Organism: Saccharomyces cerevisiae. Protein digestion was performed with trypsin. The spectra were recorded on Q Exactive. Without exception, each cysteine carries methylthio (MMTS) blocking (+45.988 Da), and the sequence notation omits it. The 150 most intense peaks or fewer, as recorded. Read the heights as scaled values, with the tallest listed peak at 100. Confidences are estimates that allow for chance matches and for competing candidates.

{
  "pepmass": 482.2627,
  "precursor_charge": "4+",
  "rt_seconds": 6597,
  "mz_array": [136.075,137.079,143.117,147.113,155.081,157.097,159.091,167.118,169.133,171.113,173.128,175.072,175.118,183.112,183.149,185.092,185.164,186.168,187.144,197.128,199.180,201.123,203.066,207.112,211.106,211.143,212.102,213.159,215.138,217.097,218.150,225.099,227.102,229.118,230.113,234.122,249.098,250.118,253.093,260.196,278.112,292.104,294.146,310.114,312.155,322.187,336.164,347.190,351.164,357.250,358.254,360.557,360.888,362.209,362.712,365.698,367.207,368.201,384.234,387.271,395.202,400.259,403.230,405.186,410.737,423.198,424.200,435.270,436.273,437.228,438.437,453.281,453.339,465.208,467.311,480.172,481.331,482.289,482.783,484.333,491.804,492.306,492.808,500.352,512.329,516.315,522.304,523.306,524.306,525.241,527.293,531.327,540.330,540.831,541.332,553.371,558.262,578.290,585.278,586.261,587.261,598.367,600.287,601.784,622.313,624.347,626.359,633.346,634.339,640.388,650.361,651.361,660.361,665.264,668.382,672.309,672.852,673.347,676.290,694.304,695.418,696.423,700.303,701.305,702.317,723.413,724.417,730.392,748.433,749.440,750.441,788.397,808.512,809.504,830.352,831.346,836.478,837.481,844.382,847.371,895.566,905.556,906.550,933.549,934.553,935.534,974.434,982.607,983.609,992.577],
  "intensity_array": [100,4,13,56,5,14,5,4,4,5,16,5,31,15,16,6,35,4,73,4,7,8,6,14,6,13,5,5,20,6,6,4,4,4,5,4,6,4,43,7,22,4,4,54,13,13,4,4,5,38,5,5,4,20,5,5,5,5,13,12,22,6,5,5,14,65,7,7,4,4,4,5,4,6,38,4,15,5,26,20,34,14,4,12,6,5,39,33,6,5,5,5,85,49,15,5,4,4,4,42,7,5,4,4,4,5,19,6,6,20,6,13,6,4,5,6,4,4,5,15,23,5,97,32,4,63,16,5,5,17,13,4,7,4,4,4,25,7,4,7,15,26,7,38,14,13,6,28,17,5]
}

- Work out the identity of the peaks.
  147.11 is y1 +K, 260.20 is y2 +L, 357.25 is y3 +P, 553.37 is y5 +PV, 895.57 is y8 +SVR, 982.61 is y9 +S, 491.80 is y9(2+), 540.33 is y10(2+) +P, 360.56 is y10(3+), 253.09 is b2 +DH, 310.11 is b3 +G, 423.20 is b4 +L, 212.10 is b4(2+), 586.26 is b5 +Y, 700.30 is b6 +N, 847.37 is b7 +F, 531.33 is y10-H2O(2+), 292.10 is b3-H2O, 405.19 is b4-H2O, 830.35 is b7-NH3, 225.10 is a2, 395.20 is a4, 558.26 is a5, 672.31 is a6, 143.12 is GL-CO internal, 157.10 is PS-CO internal, 169.13 is PV-CO internal, 171.11 is GL internal, 175.07 is SS internal, 183.15 is PL-CO internal, 185.09 is PS internal, 197.13 is PV internal, 211.14 is PL internal, 250.12 is YN-CO internal, 278.11 is YN internal, 527.29 is PSSVR internal, 624.35 is PSSVRP internal, 136.08 is imm(Y), 137.08 is imm(Y) 13C, 358.25 is y3 13C, 360.89 is y10(3+) 13C, 424.20 is b4 13C, 492.31 is y9(2+) 13C, 492.81 is y9(2+) 13C2, 540.83 is y10(2+) 13C, 541.33 is y10(2+) 13C2, 587.26 is b5 13C, 701.31 is b6 13C, 983.61 is y9 13C

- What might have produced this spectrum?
  1. DHGLYNFPSSVRPVPLK - very high, 99%

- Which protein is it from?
  RQC trigger complex helicase SLH1 (SLH1, P53327), residues 1320 to 1336.

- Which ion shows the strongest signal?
  m/z 136.075 represents imm(Y), namely the immonium ion of tyrosine.

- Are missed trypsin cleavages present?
  None were missed.